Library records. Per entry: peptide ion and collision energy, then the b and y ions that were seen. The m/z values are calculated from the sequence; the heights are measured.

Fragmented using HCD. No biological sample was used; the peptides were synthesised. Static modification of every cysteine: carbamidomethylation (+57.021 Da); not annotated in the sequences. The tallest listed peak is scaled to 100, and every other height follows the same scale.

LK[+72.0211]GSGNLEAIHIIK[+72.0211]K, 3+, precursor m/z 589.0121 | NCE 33
147.113, int 43 = y1; 258.145, int 20 = b5(2+); 314.207, int 71 = b2
315.166, int 4 = b6(2+); 347.229, int 75 = y2; 355.732, int 42 = y5(2+)
371.229, int 16 = b3; 371.708, int 3 = b7(2+); 412.274, int 6 = y6(2+)
436.230, int 2 = b8(2+); 447.792, int 6 = y7(2+); 460.313, int 54 = y3
471.748, int 2 = b9(2+); 512.313, int 9 = y8(2+); 568.856, int 11 = y9(2+)
573.397, int 39 = y4; 596.820, int 12 = b11(2+); 625.877, int 8 = y10(2+)
629.325, int 21 = b6; 653.362, int 6 = b12(2+); 654.388, int 28 = y11(2+)
697.904, int 21 = y12(2+); 710.456, int 83 = y5; 726.414, int 100 = y13(2+)
742.409, int 6 = b7; 823.540, int 29 = y6; 826.473, int 24 = y14(2+)
871.452, int 4 = b8; 894.577, int 63 = y7; 942.489, int 9 = b9
1023.620, int 75 = y8; 1055.573, int 3 = b10; 1136.704, int 24 = y9
1192.632, int 4 = b11; 1250.747, int 5 = y10; 1305.716, int 15 = b12
1307.768, int 6 = y11; 1394.800, int 5 = y12; 1451.822, int 3 = y13

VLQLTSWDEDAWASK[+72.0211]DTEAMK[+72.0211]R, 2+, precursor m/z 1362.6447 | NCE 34
175.119, int 33 = y1; 341.218, int 94 = b3; 577.313, int 50 = y4
706.355, int 31 = y5; 807.403, int 44 = y6; 922.430, int 41 = y7
1122.546, int 45 = y8; 1209.578, int 100 = y9; 1280.615, int 74 = y10
1466.694, int 54 = y11

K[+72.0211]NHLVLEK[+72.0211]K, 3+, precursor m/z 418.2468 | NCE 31
147.113, int 53 = y1; 226.616, int 9 = b3(2+); 295.181, int 6 = y4(2+)
315.166, int 7 = b2; 332.692, int 10 = b5(2+); 344.716, int 5 = y5(2+)
347.229, int 75 = y2; 452.225, int 100 = b3; 469.787, int 6 = y7(2+)
476.271, int 36 = y3; 526.809, int 3 = y8(2+); 565.309, int 45 = b4
589.356, int 73 = y4; 664.378, int 14 = b5; 688.424, int 24 = y5
777.462, int 2 = b6; 801.508, int 11 = y6

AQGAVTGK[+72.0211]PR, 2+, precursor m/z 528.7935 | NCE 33
175.119, int 9 = y1; 200.103, int 24 = b2; 257.124, int 21 = b3
272.172, int 9 = y2; 328.162, int 8 = b4; 427.230, int 1 = b5
472.288, int 2 = y3; 528.278, int 2 = b6; 529.309, int 31 = y4
630.357, int 50 = y5; 729.425, int 35 = y6; 800.462, int 11 = y7
857.484, int 100 = y8; 882.468, int 3 = b9

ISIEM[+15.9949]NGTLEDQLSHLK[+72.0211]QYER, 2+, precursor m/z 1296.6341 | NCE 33
175.119, int 52 = y1; 201.123, int 30 = b2; 304.162, int 14 = y2
467.225, int 53 = y3; 595.283, int 48 = y4; 744.876, int 18 = y11(2+)
795.400, int 87 = y5; 908.484, int 73 = y6; 1045.542, int 56 = y7
1132.575, int 100 = y8; 1245.659, int 49 = y9; 1373.717, int 53 = y10
1488.744, int 43 = y11; 1617.787, int 48 = y12; 1730.871, int 24 = y13
1888.940, int 36 = y15

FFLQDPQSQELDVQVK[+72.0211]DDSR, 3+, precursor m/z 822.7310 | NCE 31
175.119, int 49 = y1; 262.151, int 82 = y2; 295.144, int 69 = b2
346.664, int 6 = y5(2+); 377.178, int 60 = y3; 396.198, int 5 = y6(2+)
408.228, int 11 = b3; 460.228, int 8 = y7(2+); 492.205, int 71 = y4
536.287, int 3 = b4; 651.314, int 31 = b5; 688.339, int 11 = y11(2+)
692.321, int 80 = y5; 752.368, int 2 = y12(2+); 791.389, int 100 = y6
876.425, int 17 = b7; 908.440, int 6 = y15(2+); 919.448, int 55 = y7
987.994, int 3 = b16(2+); 1018.516, int 32 = y8; 1086.524, int 1 = y18(2+)
1091.516, int 12 = b9; 1133.543, int 30 = y9; 1146.537, int 1 = b19(2+)
1220.558, int 1 = b10; 1246.627, int 10 = y10; 1333.642, int 1 = b11
1375.670, int 5 = y11; 1503.729, int 2 = y12; 1547.738, int 2 = b13
1590.761, int 4 = y13

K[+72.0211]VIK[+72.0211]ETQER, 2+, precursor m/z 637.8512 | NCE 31
175.119, int 75 = y1; 300.192, int 63 = b2; 304.162, int 14 = y2
413.276, int 30 = b3; 431.717, int 12 = y6(2+); 432.220, int 11 = y3
488.259, int 23 = y7(2+); 533.268, int 34 = y4; 613.392, int 2 = b4
662.310, int 42 = y5; 742.435, int 4 = b5; 862.427, int 72 = y6
975.511, int 100 = y7; 1074.579, int 21 = y8

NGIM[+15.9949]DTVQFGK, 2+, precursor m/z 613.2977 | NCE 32
147.113, int 89 = y1; 172.072, int 100 = b2; 204.134, int 78 = y2
285.156, int 80 = b3; 351.203, int 95 = y3; 432.191, int 23 = b4
471.223, int 12 = y8(2+); 479.261, int 67 = y4; 547.218, int 3 = b5
556.276, int 26 = y10(2+); 578.330, int 23 = y5; 679.377, int 36 = y6
794.404, int 92 = y7; 875.393, int 6 = b8; 941.440, int 81 = y8
1022.461, int 5 = b9; 1054.524, int 4 = y9; 1111.545, int 2 = y10

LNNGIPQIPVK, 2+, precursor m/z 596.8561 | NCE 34
147.113, int 13 = y1; 228.134, int 19 = b2; 246.181, int 3 = y2
341.218, int 3 = y6(2+); 342.177, int 4 = b3; 343.234, int 59 = y3
399.199, int 13 = b4; 456.318, int 11 = y4; 584.377, int 2 = y5
681.429, int 100 = y6; 794.513, int 3 = y7; 851.535, int 9 = y8
965.578, int 11 = y9

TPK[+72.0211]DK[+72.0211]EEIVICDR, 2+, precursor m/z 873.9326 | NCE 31
175.119, int 100 = y1; 199.108, int 52 = b2; 290.146, int 19 = y2
399.224, int 79 = b3; 450.177, int 2 = y3; 452.731, int 7 = y7(2+)
514.251, int 32 = b4; 543.272, int 1 = b8(2+); 563.261, int 5 = y4
649.348, int 3 = b10(2+); 674.824, int 5 = y10(2+); 714.367, int 55 = b5
774.882, int 2 = y11(2+); 843.409, int 11 = b6; 972.452, int 28 = b7
1033.498, int 2 = y8; 1085.536, int 13 = b8; 1184.604, int 15 = b9

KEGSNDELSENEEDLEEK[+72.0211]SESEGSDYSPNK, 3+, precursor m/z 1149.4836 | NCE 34
147.113, int 23 = y1; 258.145, int 15 = b2; 261.156, int 27 = y2
315.166, int 17 = b3; 358.208, int 100 = y3

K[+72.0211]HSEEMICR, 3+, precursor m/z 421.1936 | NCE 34
175.119, int 54 = y1; 213.111, int 1 = b3(2+); 277.632, int 2 = b4(2+)
338.182, int 100 = b2; 342.153, int 2 = b5(2+); 425.214, int 21 = b3
554.257, int 26 = b4; 683.299, int 44 = b5; 814.340, int 8 = b6

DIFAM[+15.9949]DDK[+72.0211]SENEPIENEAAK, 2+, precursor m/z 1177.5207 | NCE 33
218.150, int 19 = y2; 229.118, int 37 = b2; 289.187, int 15 = y3
376.187, int 27 = b3; 418.230, int 8 = y4; 447.224, int 10 = b4
532.273, int 30 = y5; 661.315, int 26 = y6; 871.452, int 100 = y8
1000.495, int 13 = y9; 1114.537, int 22 = y10; 1243.580, int 17 = y11
1330.612, int 36 = y12; 1760.782, int 12 = y15

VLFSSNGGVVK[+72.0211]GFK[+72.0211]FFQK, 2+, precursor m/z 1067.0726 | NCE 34
147.113, int 20 = y1; 213.160, int 100 = b2; 275.171, int 24 = y2
360.228, int 15 = b3; 422.240, int 78 = y3; 569.308, int 74 = y4
609.330, int 6 = b12(2+); 769.424, int 46 = y5; 887.462, int 8 = y15(2+)
916.493, int 21 = y6; 973.514, int 99 = y7; 1173.630, int 63 = y8
1272.699, int 58 = y9; 1371.767, int 9 = y10; 1428.789, int 12 = y11
1485.810, int 19 = y12; 1599.853, int 8 = y13; 1686.885, int 8 = y14